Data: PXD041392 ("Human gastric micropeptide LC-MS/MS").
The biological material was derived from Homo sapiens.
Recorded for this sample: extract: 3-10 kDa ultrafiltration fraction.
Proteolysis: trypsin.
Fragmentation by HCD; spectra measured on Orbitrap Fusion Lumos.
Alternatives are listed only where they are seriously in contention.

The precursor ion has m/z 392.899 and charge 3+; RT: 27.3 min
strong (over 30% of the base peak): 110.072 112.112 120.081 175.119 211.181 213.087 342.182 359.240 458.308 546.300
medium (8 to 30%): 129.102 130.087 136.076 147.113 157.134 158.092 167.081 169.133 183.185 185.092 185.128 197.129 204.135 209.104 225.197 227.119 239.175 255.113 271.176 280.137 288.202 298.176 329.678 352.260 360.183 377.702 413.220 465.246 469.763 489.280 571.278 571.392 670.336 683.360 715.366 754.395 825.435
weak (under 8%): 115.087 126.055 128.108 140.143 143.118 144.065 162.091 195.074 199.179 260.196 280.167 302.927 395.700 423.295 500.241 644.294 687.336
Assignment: (+26.02)-VLIAAHGNSLR
Reliability: 85%
Other candidates: something unlisted (confidence 15%)
PTMs: an acetaldehyde adduct on the N-terminus | Monoisotopic mass: 1175.6775 Da | Matched intensity: 47%
Labelled peaks: 175.119 = y1+; 288.202 = y2+; 489.280 = y4+; 546.300 = y5+; 683.360 = y6+; 342.182 = y6++; 754.395 = y7+; 377.702 = y7++; 825.435 = y8+; 413.220 = y8++; 469.763 = y9++; 239.175 = b2+; 352.260 = b3+; 423.295 = b4+; 158.092 = y1-NH3+; 271.176 = y2-NH3+; 211.181 = a2+; 157.134 = int IA-CO; 185.128 = int IA; 209.104 = int AH; 110.072 = imm H